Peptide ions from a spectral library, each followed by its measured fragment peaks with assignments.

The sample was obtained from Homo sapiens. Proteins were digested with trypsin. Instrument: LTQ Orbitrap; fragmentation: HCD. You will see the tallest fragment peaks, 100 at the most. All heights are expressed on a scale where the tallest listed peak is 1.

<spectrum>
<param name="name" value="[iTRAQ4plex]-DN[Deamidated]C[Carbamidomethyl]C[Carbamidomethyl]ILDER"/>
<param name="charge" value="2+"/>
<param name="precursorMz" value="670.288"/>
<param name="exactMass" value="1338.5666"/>
<moz>101.070 101.088 103.054 112.087 120.081 127.086 129.065 130.097 136.076 140.081 141.102 143.081 145.109 154.061 155.081 157.108 158.092 163.119 167.081 169.096 171.076 172.071 175.119 180.113 181.096 183.076 185.092 188.151 202.130 208.107 212.102 224.102 226.118 227.103 241.129 244.129 245.113 246.154 246.193 251.113 252.097 257.124 260.136 268.128 269.124 270.108 278.146 286.150 287.135 291.214 303.178 304.161 317.156 331.174 362.251 375.163 384.236 388.267 390.248 402.247 418.243 419.188 419.273 420.258 430.241 437.746 444.184 445.216 469.253 487.264 500.258 507.199 513.205 517.309 531.325 532.271 532.327 535.195 548.314 552.222 580.285 604.215 624.784 644.408 645.358 655.352 661.778 662.283 662.341 667.230 695.224 695.306 712.375 717.298 780.315 805.384 808.307 808.397 965.420 1036.418</moz>
<rel>0.04 0.08 0.03 0.08 0.07 0.04 0.03 0.03 0.06 0.03 0.03 0.04 0.12 0.08 0.05 0.05 0.12 0.03 0.03 0.04 0.04 0.04 0.54 0.02 0.03 0.02 0.02 0.15 0.03 0.04 0.02 0.04 0.08 0.05 0.03 0.04 0.04 0.02 0.02 0.03 0.10 0.03 0.18 0.02 0.08 0.06 0.04 0.15 0.23 0.29 0.04 1.00 0.03 0.03 0.02 0.36 0.02 0.02 0.02 0.04 0.03 0.06 0.02 0.03 0.05 0.02 0.07 0.03 0.07 0.08 0.03 0.05 0.04 0.09 0.03 0.03 0.04 0.07 0.03 0.03 0.05 0.16 0.02 0.02 0.06 0.04 0.02 0.03 0.04 0.09 0.16 0.06 0.03 0.08 0.03 0.03 0.07 0.03 0.04 0.10</rel>
<annotation>"" "" "" "immonium R-NH3" "" "" "" "" "" "" "" "" "tag ion" "" "" "y1-H2O" "y1-NH3" "" "" "" "" "" "y1" "" "" "" "" "" "" "" "" "" "" "" "" "" "" "" "" "" "" "" "b1" "" "" "" "" "y2-H2O" "y2-NH3" "" "" "y2" "" "" "" "b2" "" "" "" "" "" "y3" "" "" "" "" "" "" "" "" "" "a3" "" "" "" "y4" "" "b3" "" "" "" "" "" "" "y5" "" "p-NH3++" "p-NH3++ iso1" "" "a4" "b4" "" "" "" "a5" "y6" "b5" "" "y7" "b7"</annotation>
</spectrum>
Probability: 99%

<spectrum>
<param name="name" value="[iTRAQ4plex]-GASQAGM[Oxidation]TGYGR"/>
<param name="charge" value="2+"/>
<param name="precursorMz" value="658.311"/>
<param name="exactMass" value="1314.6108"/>
<moz>101.088 136.076 145.113 158.092 174.140 175.119 198.087 202.135 215.114 245.177 273.171 291.215 332.208 342.192 360.203 377.229 378.177 395.204 435.198 442.257 445.289 452.225 458.251 460.266 461.288 470.251 488.261 501.241 531.302 536.246 541.289 553.273 557.287 557.787 559.299 560.316 561.242 604.300 616.320 617.311 617.805 626.315 636.309 649.305 649.805 689.377 693.331 699.357 756.381 757.328 764.368 828.365 892.426 979.457 1107.518</moz>
<rel>0.01 0.02 0.02 0.03 0.08 0.02 0.01 0.10 0.01 0.04 0.04 0.01 0.04 0.10 0.03 0.05 0.01 0.02 0.02 0.01 0.01 0.13 0.01 0.04 0.01 0.09 0.18 0.01 0.01 0.02 0.01 0.05 0.01 0.05 0.07 0.07 0.03 0.01 0.04 0.06 0.08 1.00 0.03 0.03 0.03 0.01 0.12 0.02 0.01 0.03 0.09 0.02 0.01 0.02 0.02</rel>
<annotation>"" "immonium Y" "" "y1-NH3" "" "y1" "" "b1" "y2-NH3" "a2" "b2" "" "a3" "b3-H2O" "b3" "" "y3-NH3" "y3" "y4-NH3" "" "" "y4" "" "a4" "" "b4-H2O" "b4" "" "a5" "y5-NH3" "b5-H2O" "y5" "" "" "b5" "" "" "" "b6" "" "" "p-CH4SO++" "y6-CH4SO" "p-H2O++" "p-NH3++" "" "y7-CH4SO" "b7-CH4SO" "" "y7" "y8-CH4SO" "y8" "y9-CH4SO" "y10-CH4SO" ""</annotation>
</spectrum>
Probability: 99%

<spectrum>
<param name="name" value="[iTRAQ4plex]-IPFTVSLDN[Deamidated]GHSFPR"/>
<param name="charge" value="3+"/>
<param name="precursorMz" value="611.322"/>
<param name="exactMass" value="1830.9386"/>
<moz>101.088 103.054 108.080 110.071 120.081 122.071 129.102 130.065 132.081 136.076 140.082 141.102 145.108 145.113 150.066 153.102 155.118 158.092 167.093 173.129 175.119 178.061 183.113 185.056 186.091 195.087 201.106 201.123 217.134 230.200 245.128 246.194 249.123 255.145 258.197 264.110 272.172 274.190 291.215 301.200 313.164 322.169 328.165 341.674 346.176 348.237 350.680 351.722 359.204 372.273 388.268 390.184 390.284 399.189 400.268 404.300 405.257 408.193 419.239 432.247 439.281 447.306 454.279 457.289 461.320 465.707 472.289 475.301 477.284 479.280 481.773 488.261 499.312 502.317 506.272 514.312 515.296 585.356 594.373 606.351 616.839 626.816 629.339 640.348 643.333 651.396 684.422 689.431 697.410 700.351 748.412 771.454 776.406 782.430 787.880 788.381 815.380 879.489 930.408 936.440</moz>
<rel>0.08 0.40 0.06 0.25 0.75 0.05 0.04 0.09 0.09 0.08 0.06 0.04 0.22 0.20 0.04 0.22 0.06 0.05 0.08 0.12 0.18 0.03 0.04 0.04 0.06 0.06 0.06 0.04 0.30 0.05 0.13 0.08 0.07 0.06 0.11 0.05 0.12 0.05 1.00 0.05 0.05 0.05 0.25 0.05 0.05 0.07 0.04 0.04 0.04 0.14 0.34 0.06 0.15 0.05 0.12 0.18 0.05 0.06 0.14 0.04 0.05 0.47 0.04 0.06 0.04 0.05 0.05 0.11 0.05 0.04 0.08 0.04 0.04 0.10 0.61 0.09 0.05 0.17 0.15 0.12 0.08 0.04 0.56 0.04 0.10 0.45 0.07 0.08 0.05 0.39 0.04 0.09 0.13 0.06 0.04 0.05 0.16 0.07 0.05 0.04</rel>
<annotation>"" "" "" "immonium H" "immonium F" "" "" "" "" "" "" "" "tag ion" "" "" "" "" "y1-NH3" "" "" "y1" "" "" "" "" "" "" "" "" "a1" "y4-NH3++" "" "" "y2-NH3" "" "" "y2" "" "" "" "y5-H2O++" "y5++" "int. PFT-H2O" "y6-H2O++" "int. PFT" "" "y6++" "" "" "" "" "" "" "y7-H2O++" "" "" "" "y7++" "y3" "" "" "" "" "" "" "y8++" "" "" "" "" "" "y4-H2O" "" "b3" "y4" "" "" "b4-H2O" "" "" "" "" "" "" "y5" "" "b5-H2O" "" "" "y6" "" "b6-H2O" "" "" "y14++" "y14++ iso1" "y7" "" "y8" ""</annotation>
</spectrum>
Probability: 99%

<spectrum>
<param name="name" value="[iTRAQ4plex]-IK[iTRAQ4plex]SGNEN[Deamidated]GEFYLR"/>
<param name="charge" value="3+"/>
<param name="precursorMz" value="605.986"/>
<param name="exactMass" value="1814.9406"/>
<moz>101.087 103.054 110.071 112.086 120.081 122.071 129.065 130.065 130.086 132.080 136.075 141.102 142.086 143.117 145.108 148.890 152.082 158.092 163.119 167.092 169.097 170.059 175.119 181.060 182.092 183.148 188.150 213.086 216.145 226.081 226.117 228.183 230.200 246.194 272.171 274.187 287.182 288.202 291.215 301.199 313.690 337.724 348.236 357.264 362.251 372.236 378.212 380.745 388.268 390.283 394.746 395.742 401.263 402.247 404.299 420.256 422.251 428.301 432.721 438.282 445.269 445.772 450.245 459.268 468.274 485.258 490.611 508.268 516.781 517.382 518.272 520.287 527.371 529.320 530.307 531.302 533.349 556.301 563.330 566.256 582.271 583.326 598.330 599.984 600.318 602.322 609.347 613.813 615.395 631.429 654.345 663.352 683.353 691.388 706.403 738.395 744.884 745.383 784.399 789.494</moz>
<rel>0.16 0.11 0.18 0.06 0.19 0.06 0.05 0.09 0.06 0.08 0.28 0.10 0.05 0.05 0.42 0.06 0.05 0.08 0.11 0.15 0.08 0.05 0.20 0.06 0.05 0.06 0.06 0.06 0.09 0.04 0.05 0.09 0.04 0.09 0.05 0.08 0.14 0.05 1.00 0.13 0.08 0.07 0.09 0.07 0.08 0.07 0.10 0.08 0.18 0.09 0.33 0.07 0.06 0.30 0.28 0.13 0.30 0.14 0.06 0.07 0.09 0.10 0.29 0.21 0.09 0.11 0.09 0.05 0.41 0.06 0.18 0.05 0.06 0.05 0.16 0.05 0.05 0.08 0.10 0.05 0.06 0.07 0.14 0.04 0.16 0.06 0.10 0.09 0.05 0.08 0.04 0.06 0.06 0.11 0.08 0.06 0.05 0.05 0.20 0.05</rel>
<annotation>"" "" "" "immonium R-NH3" "immonium F" "" "" "" "" "" "immonium Y" "" "" "" "tag ion" "" "" "y1-NH3" "" "" "" "" "y1" "" "" "" "" "" "" "" "" "" "a1" "" "" "" "" "y2" "" "" "" "b4++" "" "" "" "" "" "" "" "" "b5++" "" "" "" "" "" "" "" "" "" "" "" "" "b6++" "" "" "" "b7-NH3++" "b7++" "" "" "" "" "" "" "int. K[iTRAQ4plex]SGN" "" "" "" "" "" "" "y4" "p-H2O+++" "p-NH3+++" "" "" "" "" "" "" "" "b10++" "" "" "" "" "" "y6" ""</annotation>
</spectrum>
Probability: 99%

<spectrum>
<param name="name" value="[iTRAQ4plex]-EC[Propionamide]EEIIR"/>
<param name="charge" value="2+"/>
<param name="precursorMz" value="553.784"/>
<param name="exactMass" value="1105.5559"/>
<moz>101.088 112.087 120.081 127.086 129.066 130.050 130.097 136.076 141.102 143.082 145.108 145.114 155.082 156.113 158.092 169.133 171.076 175.119 181.061 202.134 216.146 241.081 246.158 246.194 271.176 274.153 287.183 288.203 291.216 348.236 362.254 378.247 379.209 385.236 387.238 388.200 395.203 401.287 404.303 406.240 406.257 409.200 419.274 420.204 433.138 434.251 448.198 451.248 457.726 465.278 471.236 472.326 477.278 493.242 500.322 510.231 512.318 516.327 517.288 517.382 518.264 521.756 530.330 544.780 544.825 545.321 545.815 548.315 549.248 557.344 573.349 577.240 591.304 607.311 609.317 618.433 640.380 655.317 659.376 664.344 678.289 690.837 696.296 706.283 719.481 720.398 722.401 729.317 733.363 793.348 817.394 819.368 833.419 835.490 849.390 932.453 944.448 962.461 962.564 964.540</moz>
<rel>0.26 0.12 0.08 0.06 0.06 0.05 0.06 0.05 0.05 0.09 0.56 0.15 0.11 0.15 0.19 0.07 0.10 0.39 0.05 0.06 0.07 0.05 0.36 0.07 0.06 0.50 0.09 0.10 1.00 0.19 0.09 0.05 0.10 0.05 0.38 0.05 0.22 0.51 0.20 0.07 0.07 0.06 0.19 0.06 0.10 0.09 0.22 0.31 0.09 0.06 0.06 0.10 0.25 0.06 0.25 0.05 0.05 0.20 0.21 0.09 0.19 0.15 0.51 0.16 0.07 0.09 0.22 0.21 0.10 0.08 0.16 0.29 0.13 0.09 0.86 0.06 0.06 0.09 0.19 0.12 0.08 0.05 0.05 0.84 0.06 0.05 0.52 0.05 0.05 0.16 0.05 0.34 0.50 0.28 0.05 0.05 0.07 0.41 0.07 0.16</rel>
<annotation>"" "immonium R-NH3" "" "" "" "" "" "" "" "" "tag ion" "" "" "" "y1-NH3" "" "" "y1" "" "" "" "" "a1" "" "y2-NH3" "b1" "" "y2" "" "" "" "" "" "" "" "" "" "y3" "" "" "" "" "" "a2" "int. C[Propionamide]EE" "" "b2" "" "" "" "" "" "" "" "" "" "y4-H2O" "" "" "" "" "" "y4" "p-H2O++" "" "" "" "" "a3" "" "" "b3" "" "" "" "" "" "" "y5" "" "a4" "" "" "b4" "" "" "" "" "" "" "" "b5" "y6" "" "" "b6" "" "" "" ""</annotation>
</spectrum>
Probability: 90%